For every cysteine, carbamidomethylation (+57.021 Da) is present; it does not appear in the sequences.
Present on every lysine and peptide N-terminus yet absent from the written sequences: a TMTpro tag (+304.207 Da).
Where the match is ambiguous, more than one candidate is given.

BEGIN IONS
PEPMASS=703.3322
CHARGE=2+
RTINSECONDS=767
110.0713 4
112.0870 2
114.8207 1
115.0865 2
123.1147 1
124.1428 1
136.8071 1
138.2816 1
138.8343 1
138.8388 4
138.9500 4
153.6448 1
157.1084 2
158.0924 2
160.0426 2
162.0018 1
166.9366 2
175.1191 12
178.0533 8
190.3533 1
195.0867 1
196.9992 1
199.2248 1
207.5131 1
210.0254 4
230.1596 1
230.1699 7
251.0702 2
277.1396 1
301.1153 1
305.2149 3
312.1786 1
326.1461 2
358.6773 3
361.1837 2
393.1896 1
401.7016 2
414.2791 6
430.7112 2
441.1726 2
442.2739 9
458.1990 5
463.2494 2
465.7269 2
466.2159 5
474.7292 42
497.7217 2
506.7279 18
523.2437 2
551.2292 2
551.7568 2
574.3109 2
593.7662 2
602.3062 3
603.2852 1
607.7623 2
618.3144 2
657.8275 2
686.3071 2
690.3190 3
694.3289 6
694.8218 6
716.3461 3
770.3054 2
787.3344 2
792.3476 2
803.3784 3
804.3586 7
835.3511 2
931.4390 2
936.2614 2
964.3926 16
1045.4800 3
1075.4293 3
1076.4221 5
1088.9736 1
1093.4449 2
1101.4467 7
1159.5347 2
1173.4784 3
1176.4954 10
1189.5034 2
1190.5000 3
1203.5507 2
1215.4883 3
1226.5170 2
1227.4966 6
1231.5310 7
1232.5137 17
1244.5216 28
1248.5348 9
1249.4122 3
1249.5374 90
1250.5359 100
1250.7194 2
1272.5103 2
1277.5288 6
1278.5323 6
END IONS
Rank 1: HCNSQNGER - 0.99
Elemental formula: C48[13C]7H89N19[15N]2O20S; Calculated mass: 1404.6489 Da; Mass error: +0.7 ppm; Share of listed intensity explained: 20%; Bond coverage: 8 of 8; Source protein: Cytosolic acyl coenzyme A thioester hydrolase (Acot7, Q91V12); Organism: Mus musculus; Measured neutral mass: 1404.650 Da; Order not shown by the fragments: none
Fragment assignments:
964.3926 y8
175.1191 y1
442.2739 b1
804.3586 y7
694.8218 precursor-17^2
694.3289 precursor-18^2
414.2791 a1
458.1990 y4-17
110.0713 imm(H)
305.2149 whole tag
716.3461 b3
602.3062 b2
803.3784 b4
690.3190 y6
1045.4800 b6
158.0924 y1-17
607.7623 b8-17^2
157.1084 y1-18
931.4390 b5
523.2437 b6^2
551.7568 b7^2
361.1837 y3
112.0870 imm(R-17)
787.3344 y7-17
574.3109 a2
301.1153 internal NGE
603.2852 y5
393.1896 b4-18^2

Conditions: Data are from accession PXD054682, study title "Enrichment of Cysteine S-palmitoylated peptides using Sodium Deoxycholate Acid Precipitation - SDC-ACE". Species listed for the study: Acyrthosiphon pisum and Mus musculus. Experimental condition: material: tissue membrane protein fraction (pooled TMT mix of six tissues); tmt channels: kidney, heart, brain, liver, brown adipose tissue, white adipose tissue (2 replicates each), tissue mixture; extract: SDC-ACE enriched de-palmitoylated peptides; method: TMTpro labelling, high pH RP fractionation, Orbitrap Exploris 480, HCD; fraction: high pH fraction 05. Proteins were digested with trypsin. MS/MS fragmentation: HCD.